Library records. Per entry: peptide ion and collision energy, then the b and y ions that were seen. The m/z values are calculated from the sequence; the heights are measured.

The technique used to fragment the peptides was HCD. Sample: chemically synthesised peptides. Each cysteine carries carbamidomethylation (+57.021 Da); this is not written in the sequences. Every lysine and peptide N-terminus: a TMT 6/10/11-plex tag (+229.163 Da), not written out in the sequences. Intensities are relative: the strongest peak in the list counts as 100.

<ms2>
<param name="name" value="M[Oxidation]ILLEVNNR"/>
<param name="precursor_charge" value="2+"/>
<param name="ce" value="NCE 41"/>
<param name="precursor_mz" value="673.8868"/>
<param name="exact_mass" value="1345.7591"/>
<m_z>175.119 289.162 377.206 403.205 490.290 502.273 603.374 631.316 716.458 744.400 845.500 857.484 970.568</m_z>
<y>100 22 29 18 17 91 21 21 13 38 10 46 45</y>
<ann>"y1" "y2" "b1" "y3" "b2" "y4" "b3" "y5" "b4" "y6" "b5" "y7" "y8"</ann>
</ms2>

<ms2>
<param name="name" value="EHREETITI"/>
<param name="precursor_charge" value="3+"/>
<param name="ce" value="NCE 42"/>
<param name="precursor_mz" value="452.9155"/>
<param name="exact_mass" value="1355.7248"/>
<m_z>132.102 233.150 248.639 326.690 359.213 391.211 455.733 496.272 506.256 562.799 910.458</m_z>
<y>61 31 3 15 24 18 100 15 48 5 5</y>
<ann>"y1" "y2" "b2^2+" "b3^2+" "b1" "b4^2+" "b5^2+" "b2" "b6^2+" "b7^2+" "b5"</ann>
</ms2>

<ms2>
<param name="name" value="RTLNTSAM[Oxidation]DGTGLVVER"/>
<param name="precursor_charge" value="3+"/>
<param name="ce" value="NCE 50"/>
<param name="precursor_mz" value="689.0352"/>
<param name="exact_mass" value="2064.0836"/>
<m_z>175.119 193.639 244.163 300.705 304.162 357.727 386.271 403.230 408.250 451.766 487.285 502.298 560.803 600.403 615.382 618.316 646.827 672.404 714.446 773.452 815.494 830.473 902.526 973.563</m_z>
<y>100 9 14 5 14 16 11 18 12 19 12 19 1 9 6 2 1 32 10 8 5 36 10 5</y>
<ann>"y1" "b1^2+" "b2^2+" "b3^2+" "y2" "b4^2+" "b1" "y3" "b5^2+" "b6^2+" "b7^2+" "y4" "b8^2+" "b3" "y5" "b9^2+" "b10^2+" "y6" "b4" "y7" "b5" "y8" "b6" "b7"</ann>
</ms2>

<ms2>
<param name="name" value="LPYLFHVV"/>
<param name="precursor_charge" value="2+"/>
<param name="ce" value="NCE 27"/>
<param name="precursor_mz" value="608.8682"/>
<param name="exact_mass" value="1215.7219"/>
<m_z>217.155 343.254 354.214 500.795 550.329 603.370 716.454 863.523 874.482 1000.582</m_z>
<y>3 6 10 100 58 2 10 34 2 3</y>
<ann>"y2" "b1" "y3" "b6^2+" "b7^2+" "b3" "b4" "b5" "y7" "b6"</ann>
</ms2>

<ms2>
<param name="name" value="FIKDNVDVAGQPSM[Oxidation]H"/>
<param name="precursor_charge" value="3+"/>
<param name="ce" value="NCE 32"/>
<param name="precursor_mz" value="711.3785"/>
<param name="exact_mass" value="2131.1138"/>
<m_z>156.077 303.112 377.239 390.144 424.294 481.807 487.197 538.829 588.363 645.877 695.411 730.929 759.440 823.469 915.512 962.608 989.029 1290.746</m_z>
<y>100 9 3 3 4 23 22 6 8 62 34 29 26 73 10 3 5 3</y>
<ann>"y1" "y2" "b1" "y3" "b3^2+" "b4^2+" "y4" "b5^2+" "b6^2+" "b7^2+" "b8^2+" "b9^2+" "b10^2+" "b11^2+" "b13^2+" "b4" "b14^2+" "b7"</ann>
</ms2>

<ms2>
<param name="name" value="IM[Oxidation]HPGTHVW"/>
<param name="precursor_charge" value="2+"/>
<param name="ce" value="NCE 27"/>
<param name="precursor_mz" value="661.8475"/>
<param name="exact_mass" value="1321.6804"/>
<m_z>205.097 304.166 343.254 441.224 441.739 490.290 510.268 542.272 559.803 627.349 696.346 781.423 882.471 1019.529</m_z>
<y>3 5 4 8 4 5 81 3 100 40 28 5 12 7</y>
<ann>"y1" "y2" "b1" "y3" "b6^2+" "b2" "b7^2+" "y4" "b8^2+" "b3" "y6" "b5" "b6" "b7"</ann>
</ms2>

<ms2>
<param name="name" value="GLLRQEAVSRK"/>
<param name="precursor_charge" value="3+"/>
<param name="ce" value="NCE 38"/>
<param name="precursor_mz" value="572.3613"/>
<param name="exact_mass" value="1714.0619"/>
<m_z>287.192 310.208 335.234 376.276 395.261 399.263 400.276 463.785 499.303 513.360 523.811 548.837 592.353 601.862 619.409 658.404 669.461 670.404 714.946 718.477 789.514 918.557 926.562 1046.616</m_z>
<y>6 6 19 100 81 6 11 22 9 11 9 6 6 11 6 9 6 61 4 4 15 4 17 7</y>
<ann>"b1" "y3^2+" "b4^2+" "y1" "y5^2+" "b5^2+" "b2" "b6^2+" "b7^2+" "b3" "y7^2+" "b8^2+" "b9^2+" "y8^2+" "y3" "y9^2+" "b4" "b10^2+" "y10^2+" "y4" "y5" "y6" "b6" "y7"</ann>
</ms2>

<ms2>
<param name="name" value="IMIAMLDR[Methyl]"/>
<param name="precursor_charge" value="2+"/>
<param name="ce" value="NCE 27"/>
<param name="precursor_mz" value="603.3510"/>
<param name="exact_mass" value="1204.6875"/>
<m_z>189.135 304.162 343.254 474.295 587.379 619.323 658.416 732.407 789.456 863.448 902.540 1017.567</m_z>
<y>100 3 36 13 16 13 11 9 15 36 7 62</y>
<ann>"y1" "y2" "b1" "b2" "b3" "y5" "b4" "y6" "b5" "y7" "b6" "b7"</ann>
</ms2>

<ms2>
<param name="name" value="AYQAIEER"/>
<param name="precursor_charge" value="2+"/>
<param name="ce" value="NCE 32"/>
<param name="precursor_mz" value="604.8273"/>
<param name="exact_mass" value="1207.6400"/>
<m_z>175.119 301.207 304.162 433.204 464.271 546.288 592.329 617.325 663.366 745.384 776.450 905.493 908.447 1034.536</m_z>
<y>61 22 100 4 12 3 23 8 49 9 39 80 24 30</y>
<ann>"y1" "b1" "y2" "y3" "b2" "y4" "b3" "y5" "b4" "y6" "b5" "b6" "y7" "b7"</ann>
</ms2>

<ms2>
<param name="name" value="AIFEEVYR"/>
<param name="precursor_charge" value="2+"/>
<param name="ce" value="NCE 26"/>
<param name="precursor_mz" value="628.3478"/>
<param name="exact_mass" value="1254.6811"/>
<m_z>175.119 301.207 338.182 414.291 437.251 561.360 566.293 690.402 695.336 819.445 842.404 918.513 955.488 1081.577</m_z>
<y>68 43 8 31 56 16 41 50 8 100 28 82 37 39</y>
<ann>"y1" "b1" "y2" "b2" "y3" "b3" "y4" "b4" "y5" "b5" "y6" "b6" "y7" "b7"</ann>
</ms2>

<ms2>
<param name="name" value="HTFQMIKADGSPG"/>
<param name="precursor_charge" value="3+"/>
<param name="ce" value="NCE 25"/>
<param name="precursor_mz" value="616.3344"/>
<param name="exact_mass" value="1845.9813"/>
<m_z>173.092 260.124 308.176 367.229 372.206 437.726 468.277 494.268 503.210 615.345 672.897 708.415 743.404 765.929 794.440 837.956 860.468 874.444 973.552 1104.592</m_z>
<y>100 6 2 3 27 15 3 3 3 8 21 10 4 12 11 71 6 3 2 1</y>
<ann>"y2" "y3" "b3^2+" "b1" "b4^2+" "b5^2+" "b2" "b6^2+" "y6" "b3" "b7^2+" "b8^2+" "b4" "b9^2+" "b10^2+" "b11^2+" "y7" "b5" "y8" "y9"</ann>
</ms2>